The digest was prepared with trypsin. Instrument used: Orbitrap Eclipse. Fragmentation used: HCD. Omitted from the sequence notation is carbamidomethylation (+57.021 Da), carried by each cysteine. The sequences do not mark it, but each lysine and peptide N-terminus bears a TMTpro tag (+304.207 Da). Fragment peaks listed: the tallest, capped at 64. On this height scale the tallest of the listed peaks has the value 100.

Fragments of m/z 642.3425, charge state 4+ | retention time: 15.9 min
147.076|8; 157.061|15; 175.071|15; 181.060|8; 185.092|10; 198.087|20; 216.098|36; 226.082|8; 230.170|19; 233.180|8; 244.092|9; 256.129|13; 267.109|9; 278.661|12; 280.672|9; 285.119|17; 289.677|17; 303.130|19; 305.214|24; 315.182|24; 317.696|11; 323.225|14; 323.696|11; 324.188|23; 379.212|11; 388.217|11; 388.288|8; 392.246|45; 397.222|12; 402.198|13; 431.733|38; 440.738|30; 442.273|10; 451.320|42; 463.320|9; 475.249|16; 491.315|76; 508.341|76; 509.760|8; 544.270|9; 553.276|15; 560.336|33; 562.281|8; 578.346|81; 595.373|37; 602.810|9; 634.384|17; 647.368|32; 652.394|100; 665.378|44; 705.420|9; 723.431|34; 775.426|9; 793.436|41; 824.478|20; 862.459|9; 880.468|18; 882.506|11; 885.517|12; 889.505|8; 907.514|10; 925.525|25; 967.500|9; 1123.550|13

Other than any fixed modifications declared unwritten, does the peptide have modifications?
Modifications to report: none.

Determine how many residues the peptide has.
Residue count: 21.

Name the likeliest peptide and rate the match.
SVSSQSSSSVSSQVTTAGSGK [0.99]

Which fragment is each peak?
147.076	int. SS-28
157.061	int. SS-18
175.071	int. SS
198.087	int. SQ-18
216.098	int. SQ
285.119	int. SSQ-18
289.677	y3-17^2+
303.130	int. SSQ
305.214	whole tag
317.696	y4-18^2+
392.246	b1
402.198	int. VSSQ
451.320	y1
463.320	a2
491.315	b2
508.341	y2
560.336	b3-18
578.346	b3
595.373	y3
634.384	y4-18
647.368	b4-18
652.394	y4
665.378	b4
705.420	y5-18
723.431	y5
775.426	b5-18
793.436	b5
824.478	y6
862.459	b6-18
880.468	b6
907.514	y7-18
925.525	y7
967.500	b7
1123.550	b9-18

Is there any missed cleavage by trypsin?
No, none.

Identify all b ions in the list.
b1, b2, b3, b4, b5, b6 and b7.

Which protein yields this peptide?
CDKN2A-interacting protein (CDKN2AIP, Q9NXV6), residues 209 to 229.